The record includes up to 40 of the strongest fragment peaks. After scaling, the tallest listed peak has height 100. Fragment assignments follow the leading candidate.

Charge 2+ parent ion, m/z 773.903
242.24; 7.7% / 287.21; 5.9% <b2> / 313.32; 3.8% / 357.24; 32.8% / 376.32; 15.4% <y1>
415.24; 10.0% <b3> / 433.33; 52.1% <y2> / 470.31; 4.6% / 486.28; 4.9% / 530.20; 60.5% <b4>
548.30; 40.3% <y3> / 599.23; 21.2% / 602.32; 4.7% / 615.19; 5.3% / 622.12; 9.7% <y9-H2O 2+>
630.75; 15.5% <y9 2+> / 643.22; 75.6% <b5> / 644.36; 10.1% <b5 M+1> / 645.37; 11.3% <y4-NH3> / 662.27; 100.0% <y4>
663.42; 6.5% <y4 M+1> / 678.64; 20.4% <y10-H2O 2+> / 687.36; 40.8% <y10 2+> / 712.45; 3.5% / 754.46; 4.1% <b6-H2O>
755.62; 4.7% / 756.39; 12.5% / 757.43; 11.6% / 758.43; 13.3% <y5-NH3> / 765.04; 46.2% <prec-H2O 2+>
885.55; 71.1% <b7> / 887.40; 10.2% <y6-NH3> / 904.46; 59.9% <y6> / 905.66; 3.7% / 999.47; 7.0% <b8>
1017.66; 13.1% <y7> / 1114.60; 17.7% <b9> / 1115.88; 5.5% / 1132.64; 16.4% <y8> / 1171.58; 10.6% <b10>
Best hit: (ac)-MLQDLELNDGK(tmt)
Confidence in the match: 0.99
Alternatives: none in contention
PTMs: acetylation on the N-terminus and a TMT 6/10/11-plex tag on K11; Bond coverage: 9 of 10; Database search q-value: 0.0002; Source protein: FHA domain-interacting nucleolar phosphoprotein (PAPYR_1339, A0ABQ8UUE3); Location: 1-11; Observed mass: 1545.791 Da

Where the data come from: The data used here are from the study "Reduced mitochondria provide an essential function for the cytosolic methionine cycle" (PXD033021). The specimen is from Paratrimastix pyriformis. Experimental condition: material: cells; tmt channels: differential centrifugation subcellular fractions (LOPIT). Peptides were generated by digestion with trypsin. Spectra were acquired by CID fragmentation; the instrument was Orbitrap Fusion. Fragment masses are of low resolution, good to about 0.5 m/z.